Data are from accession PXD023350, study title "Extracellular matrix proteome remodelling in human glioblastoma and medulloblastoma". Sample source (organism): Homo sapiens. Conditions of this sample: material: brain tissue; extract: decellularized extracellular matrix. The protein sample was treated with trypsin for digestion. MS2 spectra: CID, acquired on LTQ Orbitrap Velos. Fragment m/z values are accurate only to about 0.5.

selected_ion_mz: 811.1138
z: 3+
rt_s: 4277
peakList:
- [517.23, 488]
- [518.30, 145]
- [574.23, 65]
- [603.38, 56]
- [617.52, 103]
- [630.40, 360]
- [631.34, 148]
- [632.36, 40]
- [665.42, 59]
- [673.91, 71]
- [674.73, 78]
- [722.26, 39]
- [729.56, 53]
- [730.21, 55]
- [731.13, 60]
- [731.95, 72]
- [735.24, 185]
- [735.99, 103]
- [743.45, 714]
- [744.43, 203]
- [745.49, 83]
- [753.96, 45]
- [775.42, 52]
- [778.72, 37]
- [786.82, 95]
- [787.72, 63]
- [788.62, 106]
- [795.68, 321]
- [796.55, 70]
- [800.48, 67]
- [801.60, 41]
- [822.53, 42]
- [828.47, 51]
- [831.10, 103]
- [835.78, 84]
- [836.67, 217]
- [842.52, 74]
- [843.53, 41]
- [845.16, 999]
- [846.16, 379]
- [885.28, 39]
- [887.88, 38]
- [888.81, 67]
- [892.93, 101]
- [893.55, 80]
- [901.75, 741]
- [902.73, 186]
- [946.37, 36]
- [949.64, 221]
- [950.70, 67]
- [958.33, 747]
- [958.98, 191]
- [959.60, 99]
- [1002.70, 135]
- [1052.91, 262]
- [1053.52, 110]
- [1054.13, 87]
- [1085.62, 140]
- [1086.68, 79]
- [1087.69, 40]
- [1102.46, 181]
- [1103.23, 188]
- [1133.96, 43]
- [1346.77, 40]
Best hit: DIVTNNGVIH[+57.0215]LIDQVLIPDSAK - 30%; alternatively another sequence or form - 70%
Identified fragments:
y5: 517.23
y5+i: 518.30
b11(2+): 617.52
y6: 630.40
y6+i: 631.34
b12(2+): 673.91
y20(3+): 735.24
y7: 743.45
y7+i: 744.43
b14(2+): 795.68
y8: 842.52
y8+i: 843.53
b15(2+): 845.16
b16(2+): 901.75
b17(2+): 958.33
y19(2+): 1052.91
y10: 1085.62
y10+i: 1086.68
y20(2+) or b10-H2O: 1102.46
b12: 1346.77